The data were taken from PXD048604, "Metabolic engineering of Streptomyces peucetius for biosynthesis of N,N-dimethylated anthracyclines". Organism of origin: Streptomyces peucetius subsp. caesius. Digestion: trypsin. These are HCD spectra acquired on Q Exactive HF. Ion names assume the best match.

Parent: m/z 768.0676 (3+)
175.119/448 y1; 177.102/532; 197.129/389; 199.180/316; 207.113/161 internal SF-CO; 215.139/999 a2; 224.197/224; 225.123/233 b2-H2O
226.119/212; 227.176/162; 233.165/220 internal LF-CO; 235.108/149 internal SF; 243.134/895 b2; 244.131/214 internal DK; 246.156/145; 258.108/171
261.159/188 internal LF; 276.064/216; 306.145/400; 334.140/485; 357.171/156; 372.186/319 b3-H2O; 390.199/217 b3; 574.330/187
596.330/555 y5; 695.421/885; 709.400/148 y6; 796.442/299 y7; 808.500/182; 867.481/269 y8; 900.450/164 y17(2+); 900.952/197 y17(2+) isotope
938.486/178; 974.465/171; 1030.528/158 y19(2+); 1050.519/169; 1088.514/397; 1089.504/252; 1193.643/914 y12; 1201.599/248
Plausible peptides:
- ELFLSFEDKPSAAASIGQVHR (0.90)
Molecular formula: C103H160N28O32 | Calculated monoisotopic mass: 2301.1753 Da | Cleavages seen: 9 of 20 | Measured neutral mass: 2301.181 Da | Order not fixed by the main ion series: E1-L2, S5-K9, P10-A13, G17-H20